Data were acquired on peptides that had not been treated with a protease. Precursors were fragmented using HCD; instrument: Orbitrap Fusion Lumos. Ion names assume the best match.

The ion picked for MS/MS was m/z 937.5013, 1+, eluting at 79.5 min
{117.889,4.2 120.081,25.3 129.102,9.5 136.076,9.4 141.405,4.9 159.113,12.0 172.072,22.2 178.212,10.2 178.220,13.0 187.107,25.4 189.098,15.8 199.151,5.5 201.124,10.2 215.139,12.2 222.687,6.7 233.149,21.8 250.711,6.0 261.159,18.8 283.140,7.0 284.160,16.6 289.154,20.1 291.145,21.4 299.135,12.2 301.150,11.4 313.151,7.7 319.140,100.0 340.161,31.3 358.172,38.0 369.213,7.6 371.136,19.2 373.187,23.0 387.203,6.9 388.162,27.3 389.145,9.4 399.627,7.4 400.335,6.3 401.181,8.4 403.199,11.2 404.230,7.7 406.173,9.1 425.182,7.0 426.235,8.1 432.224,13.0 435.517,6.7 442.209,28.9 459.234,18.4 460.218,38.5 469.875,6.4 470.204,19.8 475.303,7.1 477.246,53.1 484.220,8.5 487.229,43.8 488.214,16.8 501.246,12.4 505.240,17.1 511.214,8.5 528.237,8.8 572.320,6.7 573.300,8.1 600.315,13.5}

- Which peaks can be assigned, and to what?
  233.149 = y2, 187.107 = b2, 301.150 = b3, 358.172 = b4, 505.240 = b5, 215.139 = y2-18, 340.161 = b4-18, 487.229 = b5-18, 488.214 = b5-17, 600.315 = b6-18, 159.113 = a2, 477.246 = a5, 319.140 = int. NGF, 432.224 = int. NGFI, 120.081 = imm(F)

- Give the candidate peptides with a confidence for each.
  * SVNGFISTL: 99%